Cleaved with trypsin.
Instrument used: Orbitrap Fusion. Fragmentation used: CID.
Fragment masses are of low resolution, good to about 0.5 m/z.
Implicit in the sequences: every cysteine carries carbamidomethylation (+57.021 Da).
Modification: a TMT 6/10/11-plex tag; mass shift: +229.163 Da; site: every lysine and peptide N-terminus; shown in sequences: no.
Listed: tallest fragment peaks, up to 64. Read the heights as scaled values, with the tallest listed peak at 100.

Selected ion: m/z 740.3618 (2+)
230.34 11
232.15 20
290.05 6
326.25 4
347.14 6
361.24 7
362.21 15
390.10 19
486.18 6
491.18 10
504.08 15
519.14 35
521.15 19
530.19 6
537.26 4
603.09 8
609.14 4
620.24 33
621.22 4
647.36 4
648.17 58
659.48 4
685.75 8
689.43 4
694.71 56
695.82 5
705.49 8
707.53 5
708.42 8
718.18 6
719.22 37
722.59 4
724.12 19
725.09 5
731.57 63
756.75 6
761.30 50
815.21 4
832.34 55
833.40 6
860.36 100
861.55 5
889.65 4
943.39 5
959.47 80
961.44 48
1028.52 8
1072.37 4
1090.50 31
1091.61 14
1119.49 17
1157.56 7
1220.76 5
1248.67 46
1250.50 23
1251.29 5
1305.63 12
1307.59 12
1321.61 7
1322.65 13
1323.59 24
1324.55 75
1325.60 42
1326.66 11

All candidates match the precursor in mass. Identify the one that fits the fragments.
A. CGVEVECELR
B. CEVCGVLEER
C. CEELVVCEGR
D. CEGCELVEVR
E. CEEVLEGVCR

Option: C; peptide: CEELVVCEGR. Number of matched b and y ions: 3 for A, 5 for B, 17 for C, 5 for D and 10 for E.

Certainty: 99%
Assignments:
860.36 b5
959.47 b6
731.57 p-H2O²⁺
648.17 b3
832.34 y7
761.30 b4
961.44 y8
1248.67 b8
719.22 y6
519.14 b2
620.24 y5
1090.50 y9
232.15 y2
390.10 b1
521.15 y4
1119.49 b7
362.21 a1
504.08 y4-NH3
1091.61 y9 13C
1305.63 b9
491.18 a2
361.24 y3
833.40 y7 13C
861.55 b5 13C
943.39 y8-H2O
621.22 y5 13C
1072.37 y9-H2O